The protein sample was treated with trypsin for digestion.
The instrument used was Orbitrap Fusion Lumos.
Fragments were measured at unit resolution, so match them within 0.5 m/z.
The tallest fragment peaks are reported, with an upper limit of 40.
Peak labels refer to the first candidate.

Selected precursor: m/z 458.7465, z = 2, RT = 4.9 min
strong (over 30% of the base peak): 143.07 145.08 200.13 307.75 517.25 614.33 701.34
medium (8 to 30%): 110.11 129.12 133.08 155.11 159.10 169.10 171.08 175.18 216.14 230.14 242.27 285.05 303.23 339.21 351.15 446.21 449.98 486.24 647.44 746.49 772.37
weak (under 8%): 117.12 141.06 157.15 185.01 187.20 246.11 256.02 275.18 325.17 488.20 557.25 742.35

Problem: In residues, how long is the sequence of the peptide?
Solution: Number of residues: 10.

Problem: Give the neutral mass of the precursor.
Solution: 915.478 Da. Working: subtract the proton mass 1.00728 from the m/z, then multiply by 2.

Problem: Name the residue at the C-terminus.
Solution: R, that is, arginine.

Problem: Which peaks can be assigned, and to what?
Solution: y1 +R 175.18 | y2 +A 246.11 | y4 +SL 446.21 | y5 +A 517.25 | y6 +P 614.33 | y6^2 307.75 | y7 +S 701.34 | y7^2 351.15 | y8 +A 772.37 | b2 +SG 145.08 | b3 +A 216.14 | b4 +S 303.23 | b9 742.35 | y1-H2O 157.15 | b4-H2O 285.05 | a2 117.12 | a4 275.18 | precursor-H2O^2 449.98

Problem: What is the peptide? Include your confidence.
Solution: SGASPASLAR
Conf.: secure, 99%
Next best: none close

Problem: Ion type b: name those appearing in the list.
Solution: b2, b3, b4 and b9.

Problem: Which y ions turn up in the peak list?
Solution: y1, y2, y4, y5, y6, y7 and y8.

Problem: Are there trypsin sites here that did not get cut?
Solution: No.